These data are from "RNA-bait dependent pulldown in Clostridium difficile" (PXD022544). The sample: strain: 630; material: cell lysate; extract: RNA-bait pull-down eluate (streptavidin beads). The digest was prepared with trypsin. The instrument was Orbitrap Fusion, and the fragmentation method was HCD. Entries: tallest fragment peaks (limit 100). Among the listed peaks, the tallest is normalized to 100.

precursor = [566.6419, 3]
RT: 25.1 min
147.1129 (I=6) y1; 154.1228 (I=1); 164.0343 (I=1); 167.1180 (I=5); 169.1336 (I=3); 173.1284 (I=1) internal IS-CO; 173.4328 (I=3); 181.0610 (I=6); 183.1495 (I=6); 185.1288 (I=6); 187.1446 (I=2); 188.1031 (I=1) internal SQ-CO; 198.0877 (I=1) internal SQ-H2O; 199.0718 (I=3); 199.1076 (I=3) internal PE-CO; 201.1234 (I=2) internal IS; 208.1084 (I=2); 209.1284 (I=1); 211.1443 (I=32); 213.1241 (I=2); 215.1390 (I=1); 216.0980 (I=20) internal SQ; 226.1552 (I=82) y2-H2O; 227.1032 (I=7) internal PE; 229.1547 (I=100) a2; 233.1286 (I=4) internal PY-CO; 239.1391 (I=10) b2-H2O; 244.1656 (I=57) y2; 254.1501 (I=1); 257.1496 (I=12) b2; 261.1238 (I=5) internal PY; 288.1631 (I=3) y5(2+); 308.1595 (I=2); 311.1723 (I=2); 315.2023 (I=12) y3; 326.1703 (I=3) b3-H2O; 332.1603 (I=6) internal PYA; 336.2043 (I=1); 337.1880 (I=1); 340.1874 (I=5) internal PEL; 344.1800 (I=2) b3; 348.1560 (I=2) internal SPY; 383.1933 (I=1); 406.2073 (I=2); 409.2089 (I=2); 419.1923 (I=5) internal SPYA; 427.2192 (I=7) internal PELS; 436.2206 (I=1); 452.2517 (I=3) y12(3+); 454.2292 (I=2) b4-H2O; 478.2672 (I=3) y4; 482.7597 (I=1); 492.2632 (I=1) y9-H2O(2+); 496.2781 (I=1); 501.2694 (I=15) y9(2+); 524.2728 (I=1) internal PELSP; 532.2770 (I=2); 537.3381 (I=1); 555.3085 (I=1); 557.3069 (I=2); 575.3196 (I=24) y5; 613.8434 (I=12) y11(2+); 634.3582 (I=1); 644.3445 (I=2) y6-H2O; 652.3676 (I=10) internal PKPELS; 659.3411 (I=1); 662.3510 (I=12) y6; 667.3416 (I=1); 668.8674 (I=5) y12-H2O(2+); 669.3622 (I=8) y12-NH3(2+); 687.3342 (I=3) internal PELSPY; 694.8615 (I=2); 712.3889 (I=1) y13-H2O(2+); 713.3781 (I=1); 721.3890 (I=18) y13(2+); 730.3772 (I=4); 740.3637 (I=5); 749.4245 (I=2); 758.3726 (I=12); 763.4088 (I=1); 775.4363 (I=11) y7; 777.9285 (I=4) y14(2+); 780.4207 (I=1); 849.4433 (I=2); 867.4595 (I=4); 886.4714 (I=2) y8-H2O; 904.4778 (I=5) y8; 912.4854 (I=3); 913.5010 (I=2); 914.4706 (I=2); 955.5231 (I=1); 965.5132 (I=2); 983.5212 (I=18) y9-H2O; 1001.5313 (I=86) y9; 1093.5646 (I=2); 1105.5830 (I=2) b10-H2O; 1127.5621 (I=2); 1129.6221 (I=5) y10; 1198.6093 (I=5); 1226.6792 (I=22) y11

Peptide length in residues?
15 amino acid residues.

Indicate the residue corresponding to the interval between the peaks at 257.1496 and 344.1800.
The gap amounts to 87.0304; the matching residue is serine (S) at residue mass 87.0320.

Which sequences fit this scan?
{"(+42.01)-TISQPKPELSPYAPK": "90%"}